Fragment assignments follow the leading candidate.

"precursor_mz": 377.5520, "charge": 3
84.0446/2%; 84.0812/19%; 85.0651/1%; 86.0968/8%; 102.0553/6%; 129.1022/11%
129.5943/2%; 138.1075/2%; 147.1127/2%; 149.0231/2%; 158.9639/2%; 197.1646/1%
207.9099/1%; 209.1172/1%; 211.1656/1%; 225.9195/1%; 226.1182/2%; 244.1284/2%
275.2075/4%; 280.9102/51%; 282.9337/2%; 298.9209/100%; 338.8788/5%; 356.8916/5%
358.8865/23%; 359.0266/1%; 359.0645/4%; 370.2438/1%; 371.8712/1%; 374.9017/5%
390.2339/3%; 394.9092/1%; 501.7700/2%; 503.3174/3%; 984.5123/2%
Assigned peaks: {"147.1127": "y1", "275.2075": "y2", "138.1075": "y2²⁺", "390.2339": "y3", "503.3174": "y4", "370.2438": "b3", "129.1022": "y1-H2O", "129.5943": "y2-NH3²⁺", "84.0446": "E-H2O immonium", "84.0812": "K-NH3 immonium", "86.0968": "L/I immonium", "102.0553": "E immonium"}
Top hit: KLQEEIDKK (0.90)
Elemental formula: C49H87N13O17; Protein match: Uncharacterized protein (NVIE_027010, A0A060HNE0); Species: Nitrososphaera viennensis

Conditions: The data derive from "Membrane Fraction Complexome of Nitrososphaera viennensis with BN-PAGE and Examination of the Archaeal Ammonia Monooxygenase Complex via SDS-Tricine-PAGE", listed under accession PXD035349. The sample was obtained from Nitrososphaera viennensis EN76. Membrane fractions were isolated by ultracentrifugation, solubilised with DDM and separated by 3-12% BN-PAGE or 15% SDS-Tricine-PAGE. Gel bands were reduced, alkylated and digested with trypsin, chymotrypsin or GluC, then desalted on C18 StageTips. Analysis by nanoLC-MS/MS on a Q Exactive HF-X with HCD. Sample conditions: strain: EN76; material: membrane fraction; medium: freshwater medium with ammonium chloride and pyruvate; setting: continuous bioreactor culture; extract: n-dodecyl-beta-D-maltoside solubilised membrane proteins, gel bands. Enzyme: trypsin. Multiply charged fragments may be listed at their singly charged m/z, since the data were charge-deconvoluted.